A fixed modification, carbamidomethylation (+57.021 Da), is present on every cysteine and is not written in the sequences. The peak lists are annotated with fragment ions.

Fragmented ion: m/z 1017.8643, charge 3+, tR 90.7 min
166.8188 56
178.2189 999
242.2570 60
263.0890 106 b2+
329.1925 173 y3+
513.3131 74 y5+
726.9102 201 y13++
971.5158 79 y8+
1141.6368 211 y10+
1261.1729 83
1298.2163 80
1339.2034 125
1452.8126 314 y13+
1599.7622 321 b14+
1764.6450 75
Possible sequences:
1) MMITSQDVLHSWAVPTLGLK[GG]TDAIPGR: tentative

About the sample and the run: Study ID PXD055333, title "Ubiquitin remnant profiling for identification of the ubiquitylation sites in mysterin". Origin (species): Homo sapiens. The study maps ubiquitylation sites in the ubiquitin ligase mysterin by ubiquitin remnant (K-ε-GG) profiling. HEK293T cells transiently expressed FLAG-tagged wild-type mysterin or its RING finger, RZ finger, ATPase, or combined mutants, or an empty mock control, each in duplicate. Sample details: strain: HEK293T; material: cells; genotype: mysterin RZ finger mutant (H4509A) overexpression; extract: K-ε-GG ubiquitin remnant peptide enrichment. Protein digestion was performed with trypsin. Note that the data were acquired on Orbitrap Fusion Lumos with HCD fragmentation.